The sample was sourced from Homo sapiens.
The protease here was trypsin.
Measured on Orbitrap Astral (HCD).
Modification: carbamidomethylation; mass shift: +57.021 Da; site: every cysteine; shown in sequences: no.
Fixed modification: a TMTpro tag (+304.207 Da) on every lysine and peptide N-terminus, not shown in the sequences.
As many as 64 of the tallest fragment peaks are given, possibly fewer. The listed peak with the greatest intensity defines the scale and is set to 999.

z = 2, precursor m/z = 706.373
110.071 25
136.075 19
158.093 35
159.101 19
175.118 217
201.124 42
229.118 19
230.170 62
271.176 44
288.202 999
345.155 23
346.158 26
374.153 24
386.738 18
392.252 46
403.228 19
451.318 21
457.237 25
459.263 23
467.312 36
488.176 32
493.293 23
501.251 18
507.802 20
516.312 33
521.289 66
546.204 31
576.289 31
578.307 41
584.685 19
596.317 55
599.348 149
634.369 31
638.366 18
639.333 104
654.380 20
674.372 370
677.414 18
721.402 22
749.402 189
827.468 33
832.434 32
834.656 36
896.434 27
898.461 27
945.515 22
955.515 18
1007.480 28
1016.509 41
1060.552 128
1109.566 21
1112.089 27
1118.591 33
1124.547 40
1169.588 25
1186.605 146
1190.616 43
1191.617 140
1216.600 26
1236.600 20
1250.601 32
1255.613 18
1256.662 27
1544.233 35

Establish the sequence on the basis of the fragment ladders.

At charge 2+, a precursor m/z of 706.373 gives a neutral mass of 1410.731 Da.

From a start of water plus a proton (19.018), the y ions read from the C-terminal end:
y1 175.118: +156.100 = R
y2 288.202: +113.084 = L/I
y3 403.228: +115.026 = D
y4 516.312: +113.084 = L/I
MH+ exceeds the last y ion by 895.43, corresponding to an unresolved gap

b series, N-terminal end first, starting from the mass of a proton (1.007):
b1 392.252: +391.245 = S with the terminal +304.21
b2 521.289: +129.037 = E
b3 634.369: +113.080 = L/I
b4 749.402: +115.033 = D
b5 896.434: +147.032 = M(+15.99)
b7 1124.547: +228.113 = a gap (could be D + L/I, or E + V, or M + P, in either order)
From the final b ion to the whole peptide (MH+ minus water): 269.18 = a gap (could be L/I + R, in either order)

The match is the peptide SELDM[+15.9949]LDIR. Its calculated mass is 1410.735 Da. Telling L from I takes more than these masses.

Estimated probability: 0.99
Fragment annotation: 158.093 y1-NH3+ | 175.118 y1+ | 201.124 internal-LD-CO | 229.118 internal-LD | 271.176 y2-NH3+ | 288.202 y2+ | 392.252 b1+ | 403.228 y3+ | 493.293 a2+ | 516.312 y4+ | 521.289 b2+ | 599.348 y5-CH4SO+ | 634.369 b3+ | 674.372 p-CH4SO++ | 721.402 a4+ | 749.402 b4+ | 832.434 b5-CH4SO+ | 896.434 b5+ | 945.515 b6-CH4SO+ | 1060.552 b7-CH4SO+ | 1124.547 b7+